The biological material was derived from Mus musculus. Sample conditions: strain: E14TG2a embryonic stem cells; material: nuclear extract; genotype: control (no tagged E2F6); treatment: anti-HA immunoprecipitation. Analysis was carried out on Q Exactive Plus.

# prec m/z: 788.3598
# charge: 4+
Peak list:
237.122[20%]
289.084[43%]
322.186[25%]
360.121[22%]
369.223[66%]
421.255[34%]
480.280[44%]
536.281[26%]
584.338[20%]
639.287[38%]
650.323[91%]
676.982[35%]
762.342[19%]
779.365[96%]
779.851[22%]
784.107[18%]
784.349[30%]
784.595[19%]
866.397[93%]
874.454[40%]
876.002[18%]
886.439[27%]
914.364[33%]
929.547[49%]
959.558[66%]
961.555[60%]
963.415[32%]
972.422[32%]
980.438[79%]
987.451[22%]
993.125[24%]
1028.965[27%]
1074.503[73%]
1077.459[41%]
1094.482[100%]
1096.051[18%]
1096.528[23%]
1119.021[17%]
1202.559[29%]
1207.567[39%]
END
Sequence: (+42.01)-MDASSHDKPLSESKEC(+57.02)VLNNSENDVFR 99%
PTMs: acetylation on the N-terminus and carbamidomethylation on C16
Precursor mass error: +2.3 ppm
Share of listed intensity explained: 54%
Backbone bonds with an ion: 13 of 26
Source protein: Cell division cycle-associated protein 2 (Cdca2, Q14B71)
Taxon: Mus musculus
Observed mass: 3149.410 Da
Labelled peaks:
- b2, 289.084
- y2, 322.186
- b3, 360.121
- y3, 421.255
- y4, 536.281
- y5, 650.323
- b20^3, 762.342
- y6, 779.365
- y7, 866.397
- b8, 914.364
- y8-NH3, 963.415
- b17^2, 972.422
- y8, 980.438
- y26^3, 993.125
- b18^2, 1028.965
- y9-NH3, 1077.459
- y9, 1094.482
- y19^2, 1119.021
- y10, 1207.567